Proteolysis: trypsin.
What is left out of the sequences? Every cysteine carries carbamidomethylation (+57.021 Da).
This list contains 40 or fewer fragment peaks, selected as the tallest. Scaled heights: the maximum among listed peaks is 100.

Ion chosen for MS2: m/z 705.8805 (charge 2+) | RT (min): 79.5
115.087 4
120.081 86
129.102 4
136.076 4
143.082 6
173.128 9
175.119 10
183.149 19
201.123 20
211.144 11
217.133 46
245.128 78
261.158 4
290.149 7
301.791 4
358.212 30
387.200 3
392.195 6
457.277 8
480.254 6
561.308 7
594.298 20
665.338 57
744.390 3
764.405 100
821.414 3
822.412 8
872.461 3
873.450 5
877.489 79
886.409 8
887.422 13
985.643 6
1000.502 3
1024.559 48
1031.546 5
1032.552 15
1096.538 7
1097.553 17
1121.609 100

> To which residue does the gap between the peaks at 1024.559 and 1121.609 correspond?
The gap is 97.050, which matches proline (P), residue mass 97.053.

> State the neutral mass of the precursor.
The m/z less the proton mass (1.00728), all multiplied by 2, is 1409.746 Da.

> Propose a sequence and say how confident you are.
AAFPFIVANSFAR (prob. 0.99)

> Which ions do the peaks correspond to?
175.12 → y1
480.25 → y4
594.30 → y5
665.34 → y6
764.41 → y7
877.49 → y8
1024.56 → y9
1121.61 → y10
561.31 → y10^2
143.08 → b2
290.15 → b3
387.20 → b4
115.09 → a2
217.13 → internal FP-28
245.13 → internal FP
261.16 → internal FI
358.21 → internal PFI
392.20 → internal FPF
457.28 → internal PFIV
120.08 → F immonium

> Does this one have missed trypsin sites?
No site was missed.

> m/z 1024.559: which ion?
That peak, m/z 1024.559, is y9: the last 9 residues (FIVANSFAR), charge 1+.